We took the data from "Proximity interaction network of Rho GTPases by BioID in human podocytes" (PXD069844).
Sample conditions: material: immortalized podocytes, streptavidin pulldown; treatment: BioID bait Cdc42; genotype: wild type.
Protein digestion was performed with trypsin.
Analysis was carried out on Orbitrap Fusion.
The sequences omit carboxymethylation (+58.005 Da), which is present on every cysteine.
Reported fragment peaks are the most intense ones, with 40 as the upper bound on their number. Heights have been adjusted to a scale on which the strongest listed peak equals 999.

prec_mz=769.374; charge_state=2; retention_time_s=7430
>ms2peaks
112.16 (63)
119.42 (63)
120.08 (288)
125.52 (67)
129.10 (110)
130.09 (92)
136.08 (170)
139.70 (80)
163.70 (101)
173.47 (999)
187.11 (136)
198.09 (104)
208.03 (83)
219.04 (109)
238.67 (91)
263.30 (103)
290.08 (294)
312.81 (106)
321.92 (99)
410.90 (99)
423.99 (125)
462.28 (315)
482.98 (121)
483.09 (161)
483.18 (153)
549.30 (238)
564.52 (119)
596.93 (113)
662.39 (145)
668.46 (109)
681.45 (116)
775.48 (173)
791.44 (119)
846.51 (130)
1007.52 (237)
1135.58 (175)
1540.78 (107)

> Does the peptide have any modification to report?
Negative.

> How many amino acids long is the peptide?
The peptide has 14 residues.

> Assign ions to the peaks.
mz,ion
120.08,immonium F
129.10,y1-18
130.09,y1-17
219.04,b2
290.08,b3
462.28,y4
549.30,y5
662.39,y6
775.48,y7
846.51,y8
1007.52,y9
1135.58,y10

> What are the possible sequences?
GCALQCAILSPAFK
How sure: 99%

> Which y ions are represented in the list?
y4, y5, y6, y7, y8, y9 and y10.

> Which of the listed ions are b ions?
b2 and b3.

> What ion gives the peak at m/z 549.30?
The ion y5 gives the peak at m/z 549.30; it corresponds to the last 5 residues (SPAFK), charge 1+.